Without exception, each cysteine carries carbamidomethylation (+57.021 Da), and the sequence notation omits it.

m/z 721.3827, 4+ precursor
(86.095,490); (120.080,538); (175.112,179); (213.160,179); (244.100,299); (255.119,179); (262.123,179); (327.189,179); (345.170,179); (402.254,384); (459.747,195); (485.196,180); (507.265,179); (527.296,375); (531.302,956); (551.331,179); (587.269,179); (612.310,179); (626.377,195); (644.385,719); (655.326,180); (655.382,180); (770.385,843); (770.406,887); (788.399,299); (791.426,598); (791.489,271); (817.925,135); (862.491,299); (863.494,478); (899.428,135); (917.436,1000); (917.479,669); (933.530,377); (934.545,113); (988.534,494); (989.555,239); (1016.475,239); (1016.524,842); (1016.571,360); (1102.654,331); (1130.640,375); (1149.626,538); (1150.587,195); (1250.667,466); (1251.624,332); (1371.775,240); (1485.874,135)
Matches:
1. DRVGVQDFVLLENFTSEAAFIENLR | 0.90
Mods: none
Molecular formula: C129H200N34O41
Calculated mass: 2881.4610 Da
Precursor mass error: +14.1 ppm
Bond coverage: 11 of 24
Source protein: Unconventional myosin-Ic (MYO1C, O00159)
Protein positions: 44-68
Protein's organism: Homo sapiens
Observed mass: 2881.502 Da
Peaks accounted for:
(86.095,490) [imm. L/I]; (120.080,538) [imm. F]; (175.112,179) [?]; (213.160,179) [?]; (244.100,299) [?]; (255.119,179) [?]; (262.123,179) [?]; (327.189,179) [?]; (345.170,179) [?]; (402.254,384) [y3]; (459.747,195) [?]; (485.196,180) [?]; (507.265,179) [?]; (527.296,375) [b5]; (531.302,956) [y4]; (551.331,179) [?]; (587.269,179) [?]; (612.310,179) [?]; (626.377,195) [y5-H2O]; (644.385,719) [y5]; (655.326,180) [?]; (655.382,180) [?]; (770.385,843) [b7]; (770.406,887) [?]; (788.399,299) [?]; (791.426,598) [y6]; (791.489,271) [?]; (817.925,135) [?]; (862.491,299) [y7]; (863.494,478) [?]; (899.428,135) [b8-H2O]; (917.436,1000) [b8]; (917.479,669) [?]; (933.530,377) [y8]; (934.545,113) [?]; (988.534,494) [a9]; (989.555,239) [?]; (1016.475,239) [?]; (1016.524,842) [b9]; (1016.571,360) [?]; (1102.654,331) [?]; (1130.640,375) [?]; (1149.626,538) [?]; (1150.587,195) [?]; (1250.667,466) [y11]; (1251.624,332) [?]; (1371.775,240) [?]; (1485.874,135) [?]

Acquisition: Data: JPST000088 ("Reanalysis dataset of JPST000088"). Organism of origin: Homo sapiens. Enzyme: trypsin. Spectra were acquired on TripleTOF 5600.